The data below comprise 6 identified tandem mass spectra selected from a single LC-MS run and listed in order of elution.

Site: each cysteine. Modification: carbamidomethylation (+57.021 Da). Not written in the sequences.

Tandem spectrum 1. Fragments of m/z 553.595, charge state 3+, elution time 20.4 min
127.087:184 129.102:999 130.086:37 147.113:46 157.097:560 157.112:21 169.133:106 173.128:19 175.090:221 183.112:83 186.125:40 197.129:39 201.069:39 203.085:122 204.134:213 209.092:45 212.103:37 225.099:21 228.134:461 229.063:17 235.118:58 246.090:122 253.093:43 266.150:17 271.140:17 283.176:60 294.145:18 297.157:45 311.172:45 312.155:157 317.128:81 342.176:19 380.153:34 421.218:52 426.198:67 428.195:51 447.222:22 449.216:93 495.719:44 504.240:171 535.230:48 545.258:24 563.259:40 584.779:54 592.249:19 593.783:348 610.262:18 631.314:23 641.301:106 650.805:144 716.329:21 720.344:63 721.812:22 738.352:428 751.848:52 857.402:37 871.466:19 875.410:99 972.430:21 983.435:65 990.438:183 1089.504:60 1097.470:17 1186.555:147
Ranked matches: {"GVAMNPVDHPHGGGEGK": "99%"}
Elemental formula: C69H107N23O23S; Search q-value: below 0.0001
Assigned peaks: a2 at 129.10; y1-17 at 130.09; y1 at 147.11; b2 at 157.10; int(PV-28) at 169.13; int(AM-28) at 175.09; y2-18 at 186.13; int(PV) at 197.13; int(AM) at 203.09; y2 at 204.13; int(NP) at 212.10; int(DH-28) at 225.10; b3 at 228.13; int(HP) at 235.12; int(MN) at 246.09; int(DH) at 253.09; int(NPV) at 311.17; int(PVD) at 312.16; int(AMN) at 317.13; int(NPVD) at 426.20; y5 at 447.22; int(PVDH) at 449.22; y10^2 at 495.72; y6 at 504.24; y11^2 at 545.26; y12-18^2 at 584.78; y12^2 at 593.78; y7 at 641.30; y13^2 at 650.81; y14^2 at 716.33; y8-18 at 720.34; y8 at 738.35; y15^2 at 751.85; y9-18 at 857.40; y9 at 875.41; y10-18 at 972.43; y10 at 990.44; y11 at 1089.50; y12 at 1186.56

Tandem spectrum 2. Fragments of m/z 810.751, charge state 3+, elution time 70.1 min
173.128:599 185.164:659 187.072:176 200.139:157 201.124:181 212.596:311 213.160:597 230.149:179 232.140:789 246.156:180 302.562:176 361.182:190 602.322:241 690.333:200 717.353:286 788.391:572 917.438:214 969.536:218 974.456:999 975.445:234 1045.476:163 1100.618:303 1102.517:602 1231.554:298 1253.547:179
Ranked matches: {"VIVTKDETTIVEGAGEADQIEGR": "99%"}
Elemental formula: C102H172N28O40; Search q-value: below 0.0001
Assigned peaks: int(VT-28) at 173.13; a2 at 185.16; int(EG) at 187.07; int(VT) at 201.12; b2 at 213.16; int(TK) at 230.15; y2 at 232.14; y3 at 361.18; y5 at 602.32; y6 at 717.35; y7 at 788.39; y8 at 917.44; b9-18 at 969.54; y9 at 974.46; b10 at 1100.62; y11 at 1102.52; y12 at 1231.55

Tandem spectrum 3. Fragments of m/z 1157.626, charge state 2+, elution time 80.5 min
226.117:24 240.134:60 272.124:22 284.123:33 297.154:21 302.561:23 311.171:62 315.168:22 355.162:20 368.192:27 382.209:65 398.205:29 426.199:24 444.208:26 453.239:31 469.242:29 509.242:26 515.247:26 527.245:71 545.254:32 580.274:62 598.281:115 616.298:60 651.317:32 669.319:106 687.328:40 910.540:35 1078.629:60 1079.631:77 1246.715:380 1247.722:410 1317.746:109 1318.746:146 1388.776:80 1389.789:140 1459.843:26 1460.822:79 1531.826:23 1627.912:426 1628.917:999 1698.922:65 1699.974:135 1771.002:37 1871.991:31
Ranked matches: {"AAETATAAPAAAAPAPAPLEVSPLR": "90%"}
Elemental formula: C102H168N28O33; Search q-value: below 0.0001
Assigned peaks: int(AAP) at 240.13; b3 at 272.12; int(AAPA) at 311.17; int(ATAA) at 315.17; b4-18 at 355.16; int(PAAAA) at 382.21; b5-18 at 426.20; b5 at 444.21; b6-18 at 527.25; b6 at 545.25; b7-18 at 598.28; b7 at 616.30; b8-18 at 669.32; b8 at 687.33; y8 at 910.54; y10 at 1078.63; y10 M+1 at 1079.63; y12 at 1246.72; y12 M+1 at 1247.72; y13 at 1317.75; y13 M+1 at 1318.75; y14 at 1388.78; y15 at 1459.84; y17 at 1627.91; y18 at 1698.92

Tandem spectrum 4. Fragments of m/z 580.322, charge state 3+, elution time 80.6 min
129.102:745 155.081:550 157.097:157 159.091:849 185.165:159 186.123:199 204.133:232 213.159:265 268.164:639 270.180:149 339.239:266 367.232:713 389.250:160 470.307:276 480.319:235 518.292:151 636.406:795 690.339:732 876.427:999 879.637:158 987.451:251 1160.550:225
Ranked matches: {"PGIVIVGVQWGDEGKGK": "99%"}
Elemental formula: C79H127N21O23; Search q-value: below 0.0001
Assigned peaks: y1-18 at 129.10; b2 at 155.08; int(VG) at 157.10; imm W at 159.09; int(IV-28) at 185.17; y2-18 at 186.12; y2 at 204.13; int(IV) at 213.16; b3 at 268.16; int(GIV) at 270.18; a4 at 339.24; b4 at 367.23; y4 at 389.25; b5 at 480.32; y5 at 518.29; b7 at 636.41; y7 at 690.34; y8 at 876.43; y9-17 at 987.45

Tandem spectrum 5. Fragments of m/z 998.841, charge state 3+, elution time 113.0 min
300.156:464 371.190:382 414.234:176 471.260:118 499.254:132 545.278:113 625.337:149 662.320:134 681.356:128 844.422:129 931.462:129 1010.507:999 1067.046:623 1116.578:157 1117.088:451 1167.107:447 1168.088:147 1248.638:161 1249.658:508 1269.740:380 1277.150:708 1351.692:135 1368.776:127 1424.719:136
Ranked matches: {"GIEAAGYTVLGTSPEAIDLAEERELFSR": "90%"}
Elemental formula: C131H208N34O46; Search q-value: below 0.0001
Assigned peaks: b3 at 300.16; b4 at 371.19; a6 at 471.26; b6 at 499.25; y10^2 at 625.34; b7 at 662.32; b9-18 at 844.42; y16^2 at 931.46; y18^2 at 1010.51; y19^2 at 1067.05; y20^2 at 1116.58; y21^2 at 1167.11; y22^2 at 1248.64; y10 at 1249.66; y23^2 at 1277.15

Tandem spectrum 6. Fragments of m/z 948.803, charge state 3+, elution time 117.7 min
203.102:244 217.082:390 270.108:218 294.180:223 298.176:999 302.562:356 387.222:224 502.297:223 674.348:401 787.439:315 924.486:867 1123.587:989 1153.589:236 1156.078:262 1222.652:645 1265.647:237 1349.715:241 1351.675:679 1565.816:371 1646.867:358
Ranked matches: {"TTIAM[Oxidation]GEESTEITLEVAQHLGDDLVR": "90%"}
Elemental formula: C119H198N32O46S; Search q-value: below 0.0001
Assigned peaks: b2 at 203.10; int(ES) at 217.08; b3-18 at 298.18; b4 at 387.22; y4 at 502.30; y6 at 674.35; y7 at 787.44; y8 at 924.49; y10 at 1123.59; y21^2 at 1156.08; y11 at 1222.65; y12 at 1351.68; y14 at 1565.82

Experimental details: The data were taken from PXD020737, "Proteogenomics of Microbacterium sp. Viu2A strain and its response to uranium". The sample comes from Microbacterium sp. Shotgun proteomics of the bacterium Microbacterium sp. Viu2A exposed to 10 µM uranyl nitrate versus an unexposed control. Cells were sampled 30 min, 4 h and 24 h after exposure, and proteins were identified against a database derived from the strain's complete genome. Conditions of this sample: strain: Viu2A. Digestion: trypsin. Acquisition instrument: Q Exactive HF.